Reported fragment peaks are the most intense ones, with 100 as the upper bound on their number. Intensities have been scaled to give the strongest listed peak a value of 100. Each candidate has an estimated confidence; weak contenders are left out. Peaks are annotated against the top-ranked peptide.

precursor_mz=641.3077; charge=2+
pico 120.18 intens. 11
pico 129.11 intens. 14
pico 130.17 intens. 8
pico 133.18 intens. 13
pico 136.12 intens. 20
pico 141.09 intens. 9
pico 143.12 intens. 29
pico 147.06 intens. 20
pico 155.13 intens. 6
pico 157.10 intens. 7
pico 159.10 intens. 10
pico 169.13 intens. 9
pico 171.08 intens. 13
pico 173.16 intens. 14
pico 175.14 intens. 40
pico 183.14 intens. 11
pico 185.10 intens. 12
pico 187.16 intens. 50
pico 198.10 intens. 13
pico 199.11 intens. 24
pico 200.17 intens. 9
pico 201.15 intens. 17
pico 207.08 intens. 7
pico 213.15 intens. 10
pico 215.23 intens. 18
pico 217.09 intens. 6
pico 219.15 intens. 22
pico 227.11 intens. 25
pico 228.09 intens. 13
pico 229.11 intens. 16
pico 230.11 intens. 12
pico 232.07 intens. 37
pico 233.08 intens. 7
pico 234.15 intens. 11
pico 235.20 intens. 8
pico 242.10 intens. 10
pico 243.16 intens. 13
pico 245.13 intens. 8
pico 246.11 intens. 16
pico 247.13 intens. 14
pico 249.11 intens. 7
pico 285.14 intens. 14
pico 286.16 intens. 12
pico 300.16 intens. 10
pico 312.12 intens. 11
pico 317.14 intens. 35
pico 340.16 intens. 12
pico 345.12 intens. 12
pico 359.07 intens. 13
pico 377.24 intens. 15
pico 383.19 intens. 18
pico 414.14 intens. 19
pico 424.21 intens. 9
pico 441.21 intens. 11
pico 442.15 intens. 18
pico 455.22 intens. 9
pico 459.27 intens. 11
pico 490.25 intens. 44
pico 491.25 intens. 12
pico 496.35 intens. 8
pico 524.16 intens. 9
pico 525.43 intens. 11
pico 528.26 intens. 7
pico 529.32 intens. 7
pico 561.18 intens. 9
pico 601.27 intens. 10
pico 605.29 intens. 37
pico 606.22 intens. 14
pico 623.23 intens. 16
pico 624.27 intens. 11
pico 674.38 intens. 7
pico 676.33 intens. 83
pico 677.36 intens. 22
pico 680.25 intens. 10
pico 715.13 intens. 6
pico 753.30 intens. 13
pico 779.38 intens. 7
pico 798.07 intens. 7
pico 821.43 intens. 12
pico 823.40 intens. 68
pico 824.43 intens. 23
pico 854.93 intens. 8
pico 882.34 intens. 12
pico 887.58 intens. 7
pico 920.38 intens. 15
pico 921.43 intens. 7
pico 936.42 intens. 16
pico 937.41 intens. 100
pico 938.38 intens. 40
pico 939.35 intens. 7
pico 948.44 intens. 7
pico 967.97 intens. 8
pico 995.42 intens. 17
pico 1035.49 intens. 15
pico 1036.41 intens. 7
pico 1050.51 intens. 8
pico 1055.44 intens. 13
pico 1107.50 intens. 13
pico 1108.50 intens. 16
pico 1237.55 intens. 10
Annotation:
immonium F 120.18
a2 147.06
y1 175.14
y2-NH3 229.11
b3 232.07
y2 246.11
a4 317.14
b4 345.12
y3 377.24
b5-H2O 441.21
b5-NH3 442.15
b5 459.27
y4 490.25
y4+i 491.25
y5 605.29
y6 676.33
y7 823.40
y7+i 824.43
y8-NH3 920.38
y8-NH3+i 921.43
y8 937.41
y8+i 938.38
b10 1036.41
y9 1050.51
b11 or y10 1107.50
Rank 1: ACGLNFADLMAR
Probability: 99%
Modifications: none | Error: +0.2 ppm | Matched intensity: 43% | Cleavages seen: 9 of 11 | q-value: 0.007 | Measured neutral mass: 1280.601 Da | Residues whose order the peaks leave open: A1-G3

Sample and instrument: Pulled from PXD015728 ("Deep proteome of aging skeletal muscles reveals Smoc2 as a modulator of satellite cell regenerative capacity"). This sample is of Homo sapiens origin. Protease for the digest: trypsin. Instrument = Orbitrap Fusion Lumos. Low-resolution MS/MS; allow 0.5 m/z on fragment masses.